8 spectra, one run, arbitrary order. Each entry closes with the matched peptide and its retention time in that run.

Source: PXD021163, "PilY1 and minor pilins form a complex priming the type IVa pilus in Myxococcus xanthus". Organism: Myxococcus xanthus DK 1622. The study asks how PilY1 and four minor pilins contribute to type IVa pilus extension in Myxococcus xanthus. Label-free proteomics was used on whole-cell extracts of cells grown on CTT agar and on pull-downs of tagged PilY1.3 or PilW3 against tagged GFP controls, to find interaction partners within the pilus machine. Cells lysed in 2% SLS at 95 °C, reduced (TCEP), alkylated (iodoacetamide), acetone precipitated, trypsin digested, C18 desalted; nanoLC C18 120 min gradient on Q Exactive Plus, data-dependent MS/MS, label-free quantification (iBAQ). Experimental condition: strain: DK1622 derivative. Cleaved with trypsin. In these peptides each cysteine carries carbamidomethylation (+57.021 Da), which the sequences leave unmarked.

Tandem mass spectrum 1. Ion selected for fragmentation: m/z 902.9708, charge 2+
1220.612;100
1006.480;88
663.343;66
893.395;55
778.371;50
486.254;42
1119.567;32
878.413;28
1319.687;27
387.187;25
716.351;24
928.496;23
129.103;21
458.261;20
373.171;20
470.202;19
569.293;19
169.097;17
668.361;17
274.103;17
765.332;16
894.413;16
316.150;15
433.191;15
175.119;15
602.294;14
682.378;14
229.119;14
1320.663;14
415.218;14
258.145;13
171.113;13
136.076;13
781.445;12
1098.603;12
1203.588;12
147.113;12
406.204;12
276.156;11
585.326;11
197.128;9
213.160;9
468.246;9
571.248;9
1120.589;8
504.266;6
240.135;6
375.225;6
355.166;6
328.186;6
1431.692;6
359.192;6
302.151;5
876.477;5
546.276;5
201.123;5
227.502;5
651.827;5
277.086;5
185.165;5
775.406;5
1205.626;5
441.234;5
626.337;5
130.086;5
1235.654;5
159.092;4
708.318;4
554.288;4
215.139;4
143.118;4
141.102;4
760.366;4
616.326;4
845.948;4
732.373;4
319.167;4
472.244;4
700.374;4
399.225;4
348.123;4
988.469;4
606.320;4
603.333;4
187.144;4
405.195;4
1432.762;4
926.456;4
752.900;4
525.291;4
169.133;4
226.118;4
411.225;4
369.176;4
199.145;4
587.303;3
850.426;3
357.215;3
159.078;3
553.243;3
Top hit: VASDLVTIIDDGTVSSGR
How sure: firm
Fragment matches:
175.119,y1
406.204,y4
606.320,y6
663.343,y7
778.371,y8
893.395,y9
1006.480,y10
1119.567,y11
1220.612,y12
1319.687,y13
1432.762,y14
171.113,b2
258.145,b3
373.171,b4
486.254,b5
585.326,b6
302.151,y3-NH3
760.366,y8-H2O
988.469,y10-H2O
1203.588,y12-NH3
602.294,y12-NH3++
651.827,y13-NH3++
240.135,b3-H2O
355.166,b4-H2O
468.246,b5-H2O
668.361,b7-H2O
781.445,b8-H2O
143.118,a2
458.261,a5
159.078,int. AS
185.165,int. LV-CO
187.144,int. TI-CO
197.128,int. TI-H2O
201.123,int. VT
213.160,int. LV
215.139,int. TI
229.119,int. DL
274.103,int. ASD
316.150,int. SDL
328.186,int. DLV
387.187,int. ASDL
415.218,int. SDLV
Retention time: 66.4 min

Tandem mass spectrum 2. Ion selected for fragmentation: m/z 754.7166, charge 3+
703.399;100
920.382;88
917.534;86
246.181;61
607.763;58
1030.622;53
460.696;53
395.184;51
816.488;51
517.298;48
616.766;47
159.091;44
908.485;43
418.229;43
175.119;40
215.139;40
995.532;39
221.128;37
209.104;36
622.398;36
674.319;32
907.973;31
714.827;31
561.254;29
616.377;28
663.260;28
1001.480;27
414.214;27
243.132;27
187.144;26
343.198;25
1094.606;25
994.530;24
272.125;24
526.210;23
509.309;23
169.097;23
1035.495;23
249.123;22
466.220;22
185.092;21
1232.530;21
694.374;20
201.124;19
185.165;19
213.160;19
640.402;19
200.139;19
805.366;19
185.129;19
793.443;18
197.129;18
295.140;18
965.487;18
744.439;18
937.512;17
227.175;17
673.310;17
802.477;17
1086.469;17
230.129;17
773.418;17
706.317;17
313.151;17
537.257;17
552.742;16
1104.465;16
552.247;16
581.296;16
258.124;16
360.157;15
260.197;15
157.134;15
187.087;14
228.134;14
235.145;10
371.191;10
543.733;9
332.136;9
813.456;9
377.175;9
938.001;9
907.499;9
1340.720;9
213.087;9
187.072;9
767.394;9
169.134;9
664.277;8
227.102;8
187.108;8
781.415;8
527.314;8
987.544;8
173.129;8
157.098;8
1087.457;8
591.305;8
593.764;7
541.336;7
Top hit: AWHAAHMDPSQLTLSVVGDVK
How sure: firm
Fragment matches:
246.181,y2
418.229,y4
517.298,y5
616.377,y6
703.399,y7
816.488,y8
917.534,y9
1030.622,y10
258.124,b2
395.184,b3
466.220,b4
537.257,b5
674.319,b6
805.366,b7
920.382,b8
460.696,b8++
1104.465,b10
552.742,b10++
1232.530,b11
616.766,b11++
673.310,b12++
343.198,y3-H2O
377.175,b3-H2O
1086.469,b10-H2O
543.733,b10-H2O++
607.763,b11-H2O++
714.827,b13-H2O++
230.129,a2
157.098,int. VG
169.097,int. SV-H2O
173.129,int. LS-CO
185.092,int. PS
187.108,int. SV
187.144,int. LT-CO
197.129,int. LT-H2O
201.124,int. LS
209.104,int. HA
213.087,int. DP
215.139,int. LT
272.125,int. VGD
295.140,int. PSQ-H2O
313.151,int. PSQ
371.191,int. VVGD
159.091,imm. W
Retention time: 72.2 min

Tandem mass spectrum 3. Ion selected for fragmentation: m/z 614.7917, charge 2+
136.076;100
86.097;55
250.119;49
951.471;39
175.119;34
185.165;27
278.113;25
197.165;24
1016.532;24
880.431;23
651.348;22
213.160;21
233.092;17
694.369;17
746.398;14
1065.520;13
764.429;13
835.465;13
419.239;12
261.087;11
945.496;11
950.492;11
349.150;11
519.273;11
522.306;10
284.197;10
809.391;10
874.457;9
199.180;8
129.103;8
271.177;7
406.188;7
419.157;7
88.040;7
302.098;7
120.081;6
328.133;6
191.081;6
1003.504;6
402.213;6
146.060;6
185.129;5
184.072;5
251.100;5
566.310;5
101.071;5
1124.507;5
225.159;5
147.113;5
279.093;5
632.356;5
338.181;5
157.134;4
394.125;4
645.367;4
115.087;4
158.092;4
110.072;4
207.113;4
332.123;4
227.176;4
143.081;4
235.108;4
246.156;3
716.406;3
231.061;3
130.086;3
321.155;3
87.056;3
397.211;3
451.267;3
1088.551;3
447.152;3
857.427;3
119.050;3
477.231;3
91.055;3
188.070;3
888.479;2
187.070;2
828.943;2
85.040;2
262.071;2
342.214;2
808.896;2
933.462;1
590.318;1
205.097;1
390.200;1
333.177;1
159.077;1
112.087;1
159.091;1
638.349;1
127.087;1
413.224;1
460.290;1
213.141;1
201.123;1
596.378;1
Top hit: NYAADQFPFR
How sure: firm
Fragment matches:
175.119,y1
419.239,y3
566.310,y4
694.369,y5
809.391,y6
880.431,y7
951.471,y8
278.113,b2
349.150,b3
158.092,y1-NH3
402.213,y3-NH3
933.462,y8-H2O
261.087,b2-NH3
332.123,b3-NH3
87.056,a1
250.119,a2
321.155,a3
115.087,int. AA-CO
143.081,int. AA
159.077,int. AD-CO
187.070,int. AD
207.113,int. YA-CO
235.108,int. YA
88.040,imm. D
101.071,imm. Q
112.087,imm. R-NH3
120.081,imm. F
136.076,imm. Y
Probably mixed in: VLAAQNLLCAR (2+), giving b2 213.160, y2 246.156, b3 284.197, y3 406.188, y4 519.273, y5 632.356, y6 746.398, y7 874.457, y8 945.496, y9 1016.532
Retention time: 56.0 min

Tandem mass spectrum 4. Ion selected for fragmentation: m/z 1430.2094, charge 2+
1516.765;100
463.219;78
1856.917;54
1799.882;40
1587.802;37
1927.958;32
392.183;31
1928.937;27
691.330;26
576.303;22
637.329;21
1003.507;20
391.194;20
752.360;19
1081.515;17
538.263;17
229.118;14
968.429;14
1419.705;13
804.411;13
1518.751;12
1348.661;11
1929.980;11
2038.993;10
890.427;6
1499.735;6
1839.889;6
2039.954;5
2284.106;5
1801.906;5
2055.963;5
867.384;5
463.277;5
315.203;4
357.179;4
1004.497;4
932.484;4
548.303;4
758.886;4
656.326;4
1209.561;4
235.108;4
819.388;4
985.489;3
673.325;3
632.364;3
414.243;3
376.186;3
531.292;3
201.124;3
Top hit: DIYAIDLQAGPDAPPLQLTDDVFSER
How sure: firm
Fragment matches:
391.194,y3
538.263,y4
637.329,y5
752.360,y6
867.384,y7
968.429,y8
1081.515,y9
1419.705,y12
1516.765,y13
758.886,y13++
1587.802,y14
1799.882,y16
1856.917,y17
1927.958,y18
2284.106,y21
229.118,b2
392.183,b3
463.219,b4
576.303,b5
691.330,b6
804.411,b7
1003.507,b9
1499.735,y13-NH3
1839.889,y17-NH3
673.325,b6-H2O
985.489,b9-H2O
201.124,a2
235.108,int. YA
357.179,int. DLQ
Retention time: 108.6 min

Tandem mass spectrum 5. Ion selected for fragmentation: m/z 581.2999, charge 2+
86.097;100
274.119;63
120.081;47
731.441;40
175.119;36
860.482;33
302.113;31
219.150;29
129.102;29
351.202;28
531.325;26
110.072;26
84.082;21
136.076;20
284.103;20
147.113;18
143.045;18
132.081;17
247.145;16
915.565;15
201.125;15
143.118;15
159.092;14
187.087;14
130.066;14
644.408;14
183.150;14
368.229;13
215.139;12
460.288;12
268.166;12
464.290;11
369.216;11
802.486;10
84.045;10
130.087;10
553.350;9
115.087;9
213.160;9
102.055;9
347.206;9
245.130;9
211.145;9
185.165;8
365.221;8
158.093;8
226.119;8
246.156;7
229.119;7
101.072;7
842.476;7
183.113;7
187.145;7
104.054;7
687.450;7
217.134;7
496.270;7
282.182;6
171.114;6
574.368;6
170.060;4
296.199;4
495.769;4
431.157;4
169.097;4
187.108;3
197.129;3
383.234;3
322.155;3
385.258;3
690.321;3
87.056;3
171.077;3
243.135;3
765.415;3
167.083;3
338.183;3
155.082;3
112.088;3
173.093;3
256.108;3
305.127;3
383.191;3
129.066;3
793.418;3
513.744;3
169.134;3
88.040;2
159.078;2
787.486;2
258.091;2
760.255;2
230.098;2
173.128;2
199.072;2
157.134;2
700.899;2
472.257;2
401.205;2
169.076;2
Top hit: DWESLALTAR
How sure: firm
Fragment matches:
175.119,y1
246.156,y2
347.206,y3
460.288,y4
531.325,y5
644.408,y6
731.441,y7
860.482,y8
302.113,b2
431.157,b3
158.093,y1-NH3
842.476,y8-H2O
284.103,b2-H2O
88.040,a1
274.119,a2
401.205,int. ESLA
84.045,imm. E-H2O
86.097,imm. L/I
102.055,imm. E
112.088,imm. R-NH3
159.092,imm. W
Retention time: 67.8 min

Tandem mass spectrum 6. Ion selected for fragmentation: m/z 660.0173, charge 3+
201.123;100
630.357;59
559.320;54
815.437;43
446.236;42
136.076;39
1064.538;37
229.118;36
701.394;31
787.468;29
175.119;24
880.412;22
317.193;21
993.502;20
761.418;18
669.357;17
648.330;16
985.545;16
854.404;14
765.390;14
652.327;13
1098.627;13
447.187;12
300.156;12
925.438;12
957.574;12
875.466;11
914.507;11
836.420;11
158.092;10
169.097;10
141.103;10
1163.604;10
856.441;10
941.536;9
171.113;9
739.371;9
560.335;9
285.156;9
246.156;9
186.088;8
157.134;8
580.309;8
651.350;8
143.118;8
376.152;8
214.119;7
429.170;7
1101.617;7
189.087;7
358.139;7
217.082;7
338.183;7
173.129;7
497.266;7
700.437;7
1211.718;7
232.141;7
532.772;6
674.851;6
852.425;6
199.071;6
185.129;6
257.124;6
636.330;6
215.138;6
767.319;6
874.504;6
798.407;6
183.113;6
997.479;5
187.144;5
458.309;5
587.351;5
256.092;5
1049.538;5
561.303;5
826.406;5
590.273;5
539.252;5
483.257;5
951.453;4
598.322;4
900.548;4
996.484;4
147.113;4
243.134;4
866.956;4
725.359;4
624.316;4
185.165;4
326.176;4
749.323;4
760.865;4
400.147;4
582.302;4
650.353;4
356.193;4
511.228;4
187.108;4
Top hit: DLADQSHLLAVNAAIEAAR
How sure: firm
Fragment matches:
175.119,y1
246.156,y2
317.193,y3
446.236,y4
559.320,y5
630.357,y6
701.394,y7
815.437,y8
914.507,y9
985.545,y10
1098.627,y11
1211.718,y12
875.466,y17++
229.118,b2
300.156,b3
880.412,b8
993.502,b9
1064.538,b10
532.772,b10++
1163.604,b11
582.302,b11++
674.851,b13++
158.092,y1-NH3
798.407,y8-NH3
749.323,b7-H2O
201.123,a2
852.425,a8
143.118,int. AV-CO
157.134,int. LA-CO
171.113,int. AV
185.129,int. LA
186.088,int. NA
214.119,int. VN
215.138,int. IE-CO
243.134,int. IE
257.124,int. NAA
285.156,int. AVN
338.183,int. SHL
356.193,int. AVNA
Retention time: 74.1 min

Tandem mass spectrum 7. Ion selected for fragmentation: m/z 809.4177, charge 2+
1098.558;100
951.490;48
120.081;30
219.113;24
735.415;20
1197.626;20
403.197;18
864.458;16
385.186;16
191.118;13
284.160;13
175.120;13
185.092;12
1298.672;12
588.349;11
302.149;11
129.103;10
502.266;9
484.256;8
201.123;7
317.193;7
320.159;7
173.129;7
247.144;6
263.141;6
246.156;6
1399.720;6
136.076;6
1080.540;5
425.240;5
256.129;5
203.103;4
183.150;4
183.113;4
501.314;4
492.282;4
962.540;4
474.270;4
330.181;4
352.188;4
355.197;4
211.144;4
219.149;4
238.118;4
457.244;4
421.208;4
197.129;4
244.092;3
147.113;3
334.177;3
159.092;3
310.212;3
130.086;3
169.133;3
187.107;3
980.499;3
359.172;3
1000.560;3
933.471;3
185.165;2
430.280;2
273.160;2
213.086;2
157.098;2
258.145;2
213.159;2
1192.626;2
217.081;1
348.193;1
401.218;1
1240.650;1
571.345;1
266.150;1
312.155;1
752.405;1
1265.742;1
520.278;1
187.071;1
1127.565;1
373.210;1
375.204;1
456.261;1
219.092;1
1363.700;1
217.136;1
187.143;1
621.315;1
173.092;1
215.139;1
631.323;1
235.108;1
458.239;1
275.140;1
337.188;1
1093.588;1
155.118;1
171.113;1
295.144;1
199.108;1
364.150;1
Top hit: FATTVFSEFSALAAR
How sure: firm
Fragment matches:
175.120,y1
246.156,y2
317.193,y3
430.280,y4
501.314,y5
588.349,y6
735.415,y7
864.458,y8
951.490,y9
1098.558,y10
1197.626,y11
1298.672,y12
1399.720,y13
219.113,b2
320.159,b3
421.208,b4
520.278,b5
933.471,y9-H2O
1080.540,y10-H2O
302.149,b3-H2O
403.197,b4-H2O
502.266,b5-H2O
191.118,a2
492.282,a5
173.092,int. AT
173.129,int. TV-CO
183.113,int. TV-H2O
185.092,int. TT-H2O
201.123,int. TV
203.103,int. TT
217.081,int. SE
219.149,int. VF-CO
235.108,int. FS
247.144,int. VF
330.181,int. TVF-H2O
334.177,int. VFS
348.193,int. TVF
364.150,int. FSE
373.210,int. ATTV
120.081,imm. F
Retention time: 98.7 min

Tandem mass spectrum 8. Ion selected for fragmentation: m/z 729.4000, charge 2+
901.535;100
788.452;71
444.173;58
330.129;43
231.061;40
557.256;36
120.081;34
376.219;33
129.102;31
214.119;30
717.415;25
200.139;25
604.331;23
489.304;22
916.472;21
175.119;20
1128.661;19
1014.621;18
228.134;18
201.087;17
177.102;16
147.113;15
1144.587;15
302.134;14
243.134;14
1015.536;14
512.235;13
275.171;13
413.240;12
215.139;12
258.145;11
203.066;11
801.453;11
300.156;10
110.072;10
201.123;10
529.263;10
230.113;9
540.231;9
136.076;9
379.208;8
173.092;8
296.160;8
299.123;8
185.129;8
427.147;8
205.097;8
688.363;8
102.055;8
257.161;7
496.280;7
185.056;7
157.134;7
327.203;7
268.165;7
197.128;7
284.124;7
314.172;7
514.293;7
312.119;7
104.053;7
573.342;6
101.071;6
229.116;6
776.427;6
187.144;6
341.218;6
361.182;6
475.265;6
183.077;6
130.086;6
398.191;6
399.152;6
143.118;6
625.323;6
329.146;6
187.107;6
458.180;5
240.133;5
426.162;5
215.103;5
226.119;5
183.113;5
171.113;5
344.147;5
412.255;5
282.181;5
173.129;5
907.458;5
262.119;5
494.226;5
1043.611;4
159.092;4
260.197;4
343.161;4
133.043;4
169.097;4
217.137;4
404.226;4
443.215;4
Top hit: DDVNIIALDLTQK
How sure: firm
Fragment matches:
147.113,y1
275.171,y2
376.219,y3
489.304,y4
604.331,y5
717.415,y6
788.452,y7
901.535,y8
1014.621,y9
1128.661,y10
231.061,b2
330.129,b3
444.173,b4
557.256,b5
129.102,y1-H2O
130.086,y1-NH3
257.161,y2-H2O
258.145,y2-NH3
312.119,b3-H2O
426.162,b4-H2O
427.147,b4-NH3
540.231,b5-NH3
203.066,a2
302.134,a3
529.263,a5
157.134,int. IA-CO
185.129,int. IA
187.107,int. DV-CO
187.144,int. LT-CO
197.128,int. LT-H2O
200.139,int. NI-CO
201.123,int. LD-CO
214.119,int. VN
215.103,int. DV
215.139,int. LT
228.134,int. NI
229.116,int. LD
230.113,int. TQ
300.156,int. ALD
327.203,int. VNI
329.146,int. DVN
341.218,int. NII
412.255,int. NIIA
413.240,int. IALD
101.071,imm. Q
Retention time: 79.5 min